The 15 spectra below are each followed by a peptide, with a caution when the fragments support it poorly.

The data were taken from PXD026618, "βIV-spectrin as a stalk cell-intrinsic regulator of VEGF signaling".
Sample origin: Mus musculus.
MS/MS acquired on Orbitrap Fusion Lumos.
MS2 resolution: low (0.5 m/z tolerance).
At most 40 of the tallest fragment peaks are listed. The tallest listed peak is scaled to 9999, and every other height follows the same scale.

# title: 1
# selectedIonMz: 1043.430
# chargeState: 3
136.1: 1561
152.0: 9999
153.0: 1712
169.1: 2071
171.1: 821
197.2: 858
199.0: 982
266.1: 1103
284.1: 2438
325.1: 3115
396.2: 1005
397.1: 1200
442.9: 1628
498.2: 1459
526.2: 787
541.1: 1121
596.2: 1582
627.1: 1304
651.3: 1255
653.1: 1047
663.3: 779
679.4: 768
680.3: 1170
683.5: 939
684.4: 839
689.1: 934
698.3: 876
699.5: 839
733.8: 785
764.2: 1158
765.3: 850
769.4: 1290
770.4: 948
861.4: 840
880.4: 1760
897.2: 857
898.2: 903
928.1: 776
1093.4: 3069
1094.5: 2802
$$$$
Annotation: nothing assigned
Proposed peptides: not identified
Observed mass: 3127.268 Da

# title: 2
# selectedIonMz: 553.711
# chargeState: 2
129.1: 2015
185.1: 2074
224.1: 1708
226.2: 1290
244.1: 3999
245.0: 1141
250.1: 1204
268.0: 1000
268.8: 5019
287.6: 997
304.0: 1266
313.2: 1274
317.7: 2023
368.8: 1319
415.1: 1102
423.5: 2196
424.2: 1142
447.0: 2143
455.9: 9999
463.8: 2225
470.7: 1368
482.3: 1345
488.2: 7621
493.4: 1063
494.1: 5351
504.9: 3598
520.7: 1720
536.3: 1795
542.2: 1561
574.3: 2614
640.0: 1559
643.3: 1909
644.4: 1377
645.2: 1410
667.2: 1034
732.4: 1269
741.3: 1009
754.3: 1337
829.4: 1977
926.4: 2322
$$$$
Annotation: 244.1 y2, 640.0 y5, 741.3 y6, 129.1 y1-H2O, 226.2 y2-H2O, 313.2 y3-H3PO4, 542.2 y5-H3PO4, 643.3 y6-H3PO4, 268.0 b3-H3PO4, 504.9 precursor-H3PO4²⁺
Proposed peptides:
* S[+79.9663]PTTTQS[+79.9663]PK [leaning]
* SPT[+79.9663]TTQS[+79.9663]PK [doubtful]
The peaks do not settle the modification site.
Protein: E3 ubiquitin-protein ligase TRIP12 (Trip12, G5E870)
Position in protein: 1063-1071
Observed mass: 1105.407 Da

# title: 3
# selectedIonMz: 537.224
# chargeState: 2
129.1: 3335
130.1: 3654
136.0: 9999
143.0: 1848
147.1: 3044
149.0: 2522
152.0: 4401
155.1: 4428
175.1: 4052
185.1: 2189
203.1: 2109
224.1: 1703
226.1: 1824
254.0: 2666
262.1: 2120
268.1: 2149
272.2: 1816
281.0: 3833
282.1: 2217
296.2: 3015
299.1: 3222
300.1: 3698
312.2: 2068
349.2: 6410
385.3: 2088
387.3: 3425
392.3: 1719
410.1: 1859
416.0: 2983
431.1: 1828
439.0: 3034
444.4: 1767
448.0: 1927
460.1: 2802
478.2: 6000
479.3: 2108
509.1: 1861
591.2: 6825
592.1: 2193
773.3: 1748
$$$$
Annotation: 147.1 y1, 262.1 y2, 349.2 y3, 478.2 y4, 591.2 y5, 296.2 y5²⁺, 203.1 b2, 129.1 y1-H2O, 387.3 y7-H3PO4²⁺, 185.1 b2-H2O, 272.2 b3-H3PO4, 175.1 a2, 479.3 y4 iso1, 592.1 y5 iso1
Proposed peptides:
* DSS[+79.9663]LLESDK [confident]
Matched intensity: 40%
Protein: Nuclear valosin-containing protein-like (Nvl, Q9DBY8)
Position in protein: 208-216
Observed mass: 1072.433 Da
Residues whose order the peaks leave open: D1-S2, S3-L4

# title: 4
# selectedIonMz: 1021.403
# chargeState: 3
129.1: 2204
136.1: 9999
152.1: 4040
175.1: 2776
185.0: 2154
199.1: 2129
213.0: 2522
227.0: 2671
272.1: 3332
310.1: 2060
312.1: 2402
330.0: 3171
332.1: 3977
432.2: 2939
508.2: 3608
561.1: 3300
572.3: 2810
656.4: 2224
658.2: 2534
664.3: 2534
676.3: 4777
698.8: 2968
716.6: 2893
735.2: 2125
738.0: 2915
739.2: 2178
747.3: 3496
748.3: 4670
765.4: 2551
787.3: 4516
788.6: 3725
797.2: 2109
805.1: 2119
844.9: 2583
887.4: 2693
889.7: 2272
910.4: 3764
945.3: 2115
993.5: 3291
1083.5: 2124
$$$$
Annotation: nothing assigned
Proposed peptides: no peptide assigned
Observed mass: 3061.187 Da

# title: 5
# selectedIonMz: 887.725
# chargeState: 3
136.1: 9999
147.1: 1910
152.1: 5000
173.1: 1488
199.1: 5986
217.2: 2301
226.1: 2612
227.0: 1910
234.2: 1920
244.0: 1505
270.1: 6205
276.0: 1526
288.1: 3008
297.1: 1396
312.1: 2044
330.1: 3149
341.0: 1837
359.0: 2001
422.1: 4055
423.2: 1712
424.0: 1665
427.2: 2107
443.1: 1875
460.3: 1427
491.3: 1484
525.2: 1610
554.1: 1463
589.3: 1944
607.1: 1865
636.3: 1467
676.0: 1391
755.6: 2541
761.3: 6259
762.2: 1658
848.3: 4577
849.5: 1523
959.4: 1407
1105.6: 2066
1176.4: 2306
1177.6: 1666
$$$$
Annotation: nothing assigned
Proposed peptides: none found
Observed mass: 2660.153 Da

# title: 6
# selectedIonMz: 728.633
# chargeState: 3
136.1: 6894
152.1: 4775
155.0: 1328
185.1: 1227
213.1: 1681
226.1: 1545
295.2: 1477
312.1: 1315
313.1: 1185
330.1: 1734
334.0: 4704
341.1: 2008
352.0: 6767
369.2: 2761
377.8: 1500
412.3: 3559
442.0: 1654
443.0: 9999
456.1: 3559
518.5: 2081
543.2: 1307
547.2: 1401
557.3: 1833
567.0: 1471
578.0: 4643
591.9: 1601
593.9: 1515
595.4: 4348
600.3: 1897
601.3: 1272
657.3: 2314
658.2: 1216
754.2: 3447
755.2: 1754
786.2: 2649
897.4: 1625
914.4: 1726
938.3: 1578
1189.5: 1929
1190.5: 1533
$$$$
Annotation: 369.2 y3, 543.2 y5, 600.3 y6, 657.3 y7, 754.2 y8, 377.8 y8²⁺, 213.1 b2, 341.1 b3, 456.1 b4, 897.4 b8, 412.3 y9-H3PO4²⁺, 547.2 y12-H3PO4²⁺, 1189.5 y13-H3PO4, 185.1 a2 or y3²⁺, 518.5 y11-H3PO4²⁺ or y10²⁺, 595.4 y13-H3PO4²⁺ or y12²⁺, 658.2 y7 iso1, 755.2 y8 iso1
Proposed peptides:
* DPQDPSQEPGPDS[+79.9663]PGGSSPPR [confident]
Matched intensity: 39%
Protein: Piezo-type mechanosensitive ion channel component 1 (Piezo1, E2JF22)
Position in protein: 1373-1393
Observed mass: 2182.877 Da
Residues whose order the peaks leave open: D1-P2, P5-E8, P9-S13, P19-R21

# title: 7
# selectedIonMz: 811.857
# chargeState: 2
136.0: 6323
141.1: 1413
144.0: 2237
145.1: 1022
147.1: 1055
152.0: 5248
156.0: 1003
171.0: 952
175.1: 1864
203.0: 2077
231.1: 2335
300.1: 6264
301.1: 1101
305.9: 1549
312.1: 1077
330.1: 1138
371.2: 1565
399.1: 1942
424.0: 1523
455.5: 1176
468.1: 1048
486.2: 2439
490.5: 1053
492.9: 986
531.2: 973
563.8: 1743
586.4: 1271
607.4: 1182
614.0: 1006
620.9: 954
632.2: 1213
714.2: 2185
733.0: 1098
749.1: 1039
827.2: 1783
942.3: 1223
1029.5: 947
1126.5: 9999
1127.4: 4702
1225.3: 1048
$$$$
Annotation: 175.1 y1, 486.2 y4, 714.2 y6, 827.2 y7, 942.3 y8, 1029.5 y9, 1126.5 y10, 563.8 y10²⁺, 231.1 b2, 371.2 y3-H2O, 300.1 b3-H3PO4, 399.1 b4-H3PO4, 203.0 a2, 1127.4 y10 iso1
Proposed peptides:
* TES[+79.9663]VPSDINNPVDR [fairly confident]
Matched intensity: 51%
Protein: Kinase suppressor of Ras 1 (Ksr1, Q61097)
Position in protein: 390-403
Observed mass: 1621.699 Da
Residues whose order the peaks leave open: T1-E2, S3-V4, P11-D13

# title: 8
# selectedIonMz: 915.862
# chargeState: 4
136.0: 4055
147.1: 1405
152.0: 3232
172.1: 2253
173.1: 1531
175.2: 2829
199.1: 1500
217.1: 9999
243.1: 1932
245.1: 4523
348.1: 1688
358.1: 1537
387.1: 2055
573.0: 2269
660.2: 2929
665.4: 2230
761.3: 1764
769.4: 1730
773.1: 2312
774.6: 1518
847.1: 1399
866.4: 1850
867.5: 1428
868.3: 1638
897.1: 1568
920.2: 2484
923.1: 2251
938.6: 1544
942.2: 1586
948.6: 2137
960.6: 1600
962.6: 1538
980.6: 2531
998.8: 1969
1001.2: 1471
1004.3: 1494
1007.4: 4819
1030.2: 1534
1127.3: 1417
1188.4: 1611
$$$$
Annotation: nothing assigned
Proposed peptides: no confident match
Observed mass: 3659.419 Da

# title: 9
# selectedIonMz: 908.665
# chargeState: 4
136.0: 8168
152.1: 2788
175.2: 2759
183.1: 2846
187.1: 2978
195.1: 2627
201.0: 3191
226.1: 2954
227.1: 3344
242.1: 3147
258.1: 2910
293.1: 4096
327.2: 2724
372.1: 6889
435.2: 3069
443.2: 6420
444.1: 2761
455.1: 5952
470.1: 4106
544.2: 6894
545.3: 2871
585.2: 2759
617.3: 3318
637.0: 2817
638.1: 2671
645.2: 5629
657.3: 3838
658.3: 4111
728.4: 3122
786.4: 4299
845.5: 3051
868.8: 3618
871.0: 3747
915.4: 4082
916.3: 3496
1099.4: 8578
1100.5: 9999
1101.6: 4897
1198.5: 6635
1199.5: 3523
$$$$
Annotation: nothing assigned
Proposed peptides: unknown
Observed mass: 3630.631 Da

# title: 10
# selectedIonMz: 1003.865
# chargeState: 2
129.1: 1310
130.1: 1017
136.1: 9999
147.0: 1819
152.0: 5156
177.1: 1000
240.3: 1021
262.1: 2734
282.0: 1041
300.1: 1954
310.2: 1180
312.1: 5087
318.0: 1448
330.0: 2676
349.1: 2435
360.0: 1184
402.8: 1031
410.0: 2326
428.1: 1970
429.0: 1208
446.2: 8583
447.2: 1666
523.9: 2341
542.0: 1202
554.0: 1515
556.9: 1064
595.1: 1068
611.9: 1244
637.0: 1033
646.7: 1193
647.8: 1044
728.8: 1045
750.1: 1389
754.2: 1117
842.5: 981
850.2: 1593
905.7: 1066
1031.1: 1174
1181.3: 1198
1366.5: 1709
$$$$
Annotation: nothing assigned
Proposed peptides: unidentified
Observed mass: 2005.715 Da

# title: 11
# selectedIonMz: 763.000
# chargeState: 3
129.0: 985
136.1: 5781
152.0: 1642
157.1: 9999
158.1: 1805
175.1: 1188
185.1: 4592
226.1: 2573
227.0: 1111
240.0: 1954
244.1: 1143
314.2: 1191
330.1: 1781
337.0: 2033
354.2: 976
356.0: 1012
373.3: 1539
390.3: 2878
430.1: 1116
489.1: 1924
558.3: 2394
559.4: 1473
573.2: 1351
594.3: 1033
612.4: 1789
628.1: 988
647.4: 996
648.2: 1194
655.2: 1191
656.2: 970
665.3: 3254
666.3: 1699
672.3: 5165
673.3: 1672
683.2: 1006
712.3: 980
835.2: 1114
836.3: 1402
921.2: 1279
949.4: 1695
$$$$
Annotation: nothing assigned
Proposed peptides: not identified
Observed mass: 2285.978 Da

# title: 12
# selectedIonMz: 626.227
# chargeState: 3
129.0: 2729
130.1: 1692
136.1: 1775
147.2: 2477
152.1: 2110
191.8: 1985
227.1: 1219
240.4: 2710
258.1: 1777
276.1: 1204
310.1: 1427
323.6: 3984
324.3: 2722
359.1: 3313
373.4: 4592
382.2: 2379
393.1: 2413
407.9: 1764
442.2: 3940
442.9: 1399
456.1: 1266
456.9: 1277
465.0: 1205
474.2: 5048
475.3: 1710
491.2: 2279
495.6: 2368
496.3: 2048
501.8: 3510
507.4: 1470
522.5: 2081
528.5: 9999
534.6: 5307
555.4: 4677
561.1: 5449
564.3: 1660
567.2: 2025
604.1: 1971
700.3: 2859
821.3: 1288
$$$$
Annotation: 147.2 y1, 276.1 y2, 474.2 y4, 700.3 y6, 567.2 y9²⁺, 534.6 b12³⁺, 258.1 y2-H2O, 382.2 b3-H3PO4, 191.8 b3-H3PO4²⁺, 240.4 b4-H3PO4²⁺, 323.6 b5-H3PO4²⁺, 373.4 b6-H3PO4²⁺, 456.9 b7-H3PO4²⁺, 129.0 a1 or y1-H2O, 475.3 y4 iso1
Proposed peptides:
* RRS[+79.9663]PS[+79.9663]VS[+79.9663]S[+79.9663]PEPTEK [confident]
Matched intensity: 39%
Protein: Serine/arginine repetitive matrix protein 2 (Srrm2, Q8BTI8)
Position in protein: 1681-1694
Observed mass: 1875.659 Da
Residues whose order the peaks leave open: R1-S5, V6-S8, P9-E10, P11-T12

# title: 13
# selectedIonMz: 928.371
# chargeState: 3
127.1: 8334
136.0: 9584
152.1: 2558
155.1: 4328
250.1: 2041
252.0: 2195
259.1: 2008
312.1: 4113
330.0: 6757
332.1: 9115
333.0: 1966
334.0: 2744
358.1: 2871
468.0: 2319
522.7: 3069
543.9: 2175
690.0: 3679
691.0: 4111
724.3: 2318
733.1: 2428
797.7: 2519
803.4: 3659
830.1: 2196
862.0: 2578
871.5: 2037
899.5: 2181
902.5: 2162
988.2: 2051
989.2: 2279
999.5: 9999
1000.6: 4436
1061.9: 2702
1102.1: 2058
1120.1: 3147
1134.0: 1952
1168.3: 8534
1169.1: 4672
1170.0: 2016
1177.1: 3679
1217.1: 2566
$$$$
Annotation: nothing assigned
Proposed peptides: unassigned
Observed mass: 2782.091 Da

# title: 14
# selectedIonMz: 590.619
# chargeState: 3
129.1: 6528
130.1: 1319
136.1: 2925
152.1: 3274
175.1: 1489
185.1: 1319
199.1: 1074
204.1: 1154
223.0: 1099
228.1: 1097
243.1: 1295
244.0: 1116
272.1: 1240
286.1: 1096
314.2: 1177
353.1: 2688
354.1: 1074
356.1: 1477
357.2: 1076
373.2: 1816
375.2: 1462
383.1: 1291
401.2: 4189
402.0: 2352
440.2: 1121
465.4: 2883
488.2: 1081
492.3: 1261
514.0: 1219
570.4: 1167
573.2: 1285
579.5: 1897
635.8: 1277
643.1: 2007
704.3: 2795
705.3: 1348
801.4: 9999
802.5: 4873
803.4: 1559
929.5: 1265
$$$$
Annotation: nothing assigned
Proposed peptides: unknown
Observed mass: 1768.835 Da

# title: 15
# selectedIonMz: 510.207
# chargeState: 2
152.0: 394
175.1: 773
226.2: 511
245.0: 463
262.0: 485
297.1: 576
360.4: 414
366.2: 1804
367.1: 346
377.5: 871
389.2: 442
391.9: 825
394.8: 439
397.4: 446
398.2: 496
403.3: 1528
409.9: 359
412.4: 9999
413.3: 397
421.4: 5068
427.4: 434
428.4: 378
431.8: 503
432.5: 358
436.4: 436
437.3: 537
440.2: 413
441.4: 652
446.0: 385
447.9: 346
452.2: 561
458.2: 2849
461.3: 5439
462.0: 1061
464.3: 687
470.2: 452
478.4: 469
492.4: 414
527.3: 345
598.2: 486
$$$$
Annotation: 175.1 y1, 262.0 y2, 458.2 y4, 440.2 y4-H2O, 527.3 y5-H3PO4, 598.2 y6-H3PO4, 377.5 y7-H3PO4²⁺, 226.2 b2-H3PO4, 297.1 b3-H3PO4, 464.3 b4-H3PO4, 461.3 precursor-H3PO4²⁺
Proposed peptides:
* S[+79.9663]RAS[+79.9663]PVSR [confident]
Matched intensity: 31%
Protein: Serine/arginine repetitive matrix protein 2 (Srrm2, Q8BTI8)
Position in protein: 1866-1873
Observed mass: 1018.399 Da
Residues whose order the peaks leave open: S1-S4, P5-V6